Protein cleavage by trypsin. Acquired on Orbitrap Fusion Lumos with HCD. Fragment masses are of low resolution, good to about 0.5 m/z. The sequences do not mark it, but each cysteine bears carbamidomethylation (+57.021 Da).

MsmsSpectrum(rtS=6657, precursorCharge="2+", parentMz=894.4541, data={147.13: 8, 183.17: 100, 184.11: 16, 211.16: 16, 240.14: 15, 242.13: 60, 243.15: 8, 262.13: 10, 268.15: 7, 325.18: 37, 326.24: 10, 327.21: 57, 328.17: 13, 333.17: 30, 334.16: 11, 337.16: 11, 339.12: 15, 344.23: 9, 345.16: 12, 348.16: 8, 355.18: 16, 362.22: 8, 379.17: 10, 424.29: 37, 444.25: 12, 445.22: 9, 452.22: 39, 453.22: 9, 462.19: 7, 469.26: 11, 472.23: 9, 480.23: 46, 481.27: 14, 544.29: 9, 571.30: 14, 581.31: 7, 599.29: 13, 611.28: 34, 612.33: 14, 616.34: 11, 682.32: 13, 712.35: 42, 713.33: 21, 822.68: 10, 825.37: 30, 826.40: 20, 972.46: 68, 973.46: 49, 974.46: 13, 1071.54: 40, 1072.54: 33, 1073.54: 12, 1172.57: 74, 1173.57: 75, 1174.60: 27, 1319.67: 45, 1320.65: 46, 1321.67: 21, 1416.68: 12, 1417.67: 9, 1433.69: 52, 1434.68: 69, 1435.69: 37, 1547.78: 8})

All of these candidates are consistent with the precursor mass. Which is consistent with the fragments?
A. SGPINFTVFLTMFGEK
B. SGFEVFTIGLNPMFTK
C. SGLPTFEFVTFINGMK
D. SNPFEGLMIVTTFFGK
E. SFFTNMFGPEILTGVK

Best fit: A

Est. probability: 0.99
Peaks accounted for:
  147.13 y1
  333.17 y3
  480.23 y4
  611.28 y5
  712.35 y6
  825.37 y7
  972.46 y8
  1071.54 y9
  1172.57 y10
  1319.67 y11
  1433.69 y12
  822.68 y14^2
  242.13 b3
  355.18 b4
  469.26 b5
  616.34 b6
  462.19 y4-H2O
  1416.68 y12-NH3
  337.16 b4-H2O
  452.22 b5-NH3
  599.29 b6-NH3
  327.21 a4
  453.22 b5-NH3 isotope
  481.27 y4 isotope
  612.33 y5 isotope
  713.33 y6 isotope
  973.46 y8 isotope
  1072.54 y9 isotope
  1320.65 y11 isotope
  1417.67 y12-NH3 isotope